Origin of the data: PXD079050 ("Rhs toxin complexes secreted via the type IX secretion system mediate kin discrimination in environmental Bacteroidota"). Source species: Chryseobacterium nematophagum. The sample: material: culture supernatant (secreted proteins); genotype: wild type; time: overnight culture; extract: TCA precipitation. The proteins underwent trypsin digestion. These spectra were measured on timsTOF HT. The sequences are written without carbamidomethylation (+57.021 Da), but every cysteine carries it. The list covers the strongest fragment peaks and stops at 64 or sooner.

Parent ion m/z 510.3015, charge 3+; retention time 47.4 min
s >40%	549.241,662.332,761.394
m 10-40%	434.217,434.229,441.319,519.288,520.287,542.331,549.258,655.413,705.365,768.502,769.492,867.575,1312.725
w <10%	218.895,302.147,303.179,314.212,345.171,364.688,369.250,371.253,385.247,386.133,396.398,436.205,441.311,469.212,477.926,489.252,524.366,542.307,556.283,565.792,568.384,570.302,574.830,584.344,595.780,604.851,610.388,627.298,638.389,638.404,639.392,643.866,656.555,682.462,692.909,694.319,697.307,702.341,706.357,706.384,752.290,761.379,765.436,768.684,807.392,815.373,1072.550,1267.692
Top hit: SVIKNIIVLDMAGR
Match confidence: 0.99
Chemical formula: C67H121N19O19S; Theoretical neutral mass: 1527.8807 Da; Matched intensity: 54%; Bonds covered: 7 of 13; Source protein: T9SS C-terminal target domain-containing protein (D1632_11970, A0A3M7L6I6); Residues: 386-399; Taxon: Chryseobacterium nematophagum
Matched peaks:
303.18,y3
434.22,y4
542.31,y10-H2O^2+
542.33,b5
549.24,y5
604.85,b11-H2O^2+
638.39,b6-NH3
655.41,b6
662.33,y6
761.39,y7
768.50,b7
867.58,b8